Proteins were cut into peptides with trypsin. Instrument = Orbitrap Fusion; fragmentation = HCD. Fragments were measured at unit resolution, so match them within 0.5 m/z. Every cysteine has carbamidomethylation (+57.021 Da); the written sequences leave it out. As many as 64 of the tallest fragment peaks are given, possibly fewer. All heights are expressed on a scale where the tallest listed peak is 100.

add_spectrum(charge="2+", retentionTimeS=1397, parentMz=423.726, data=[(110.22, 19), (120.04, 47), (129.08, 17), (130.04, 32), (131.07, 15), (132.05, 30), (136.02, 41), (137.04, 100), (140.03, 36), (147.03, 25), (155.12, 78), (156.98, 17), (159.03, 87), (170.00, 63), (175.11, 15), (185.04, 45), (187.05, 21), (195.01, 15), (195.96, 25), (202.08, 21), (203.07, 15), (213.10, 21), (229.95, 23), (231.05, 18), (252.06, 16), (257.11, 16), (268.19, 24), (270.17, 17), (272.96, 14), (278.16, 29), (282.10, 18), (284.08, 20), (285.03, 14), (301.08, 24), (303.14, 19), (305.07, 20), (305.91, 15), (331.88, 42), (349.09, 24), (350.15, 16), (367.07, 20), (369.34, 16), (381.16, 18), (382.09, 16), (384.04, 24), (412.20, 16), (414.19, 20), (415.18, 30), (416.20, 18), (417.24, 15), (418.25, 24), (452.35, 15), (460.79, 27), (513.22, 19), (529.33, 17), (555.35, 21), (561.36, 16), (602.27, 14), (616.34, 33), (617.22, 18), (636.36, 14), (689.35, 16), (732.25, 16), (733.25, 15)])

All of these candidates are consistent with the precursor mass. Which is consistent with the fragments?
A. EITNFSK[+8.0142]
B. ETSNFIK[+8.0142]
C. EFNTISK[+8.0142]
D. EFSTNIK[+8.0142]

B, that is, ETSNFIK[+8.0142]. Matched ions (b and y): 3 for A, 6 for B, 1 for C and 3 for D.

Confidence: firm, 99%
Fragment matches: 155.12 y1, 268.19 y2, 529.33 y4, 616.34 y5, 137.04 y1-H2O, 213.10 b2-H2O, 414.19 b4-H2O, 120.04 immonium F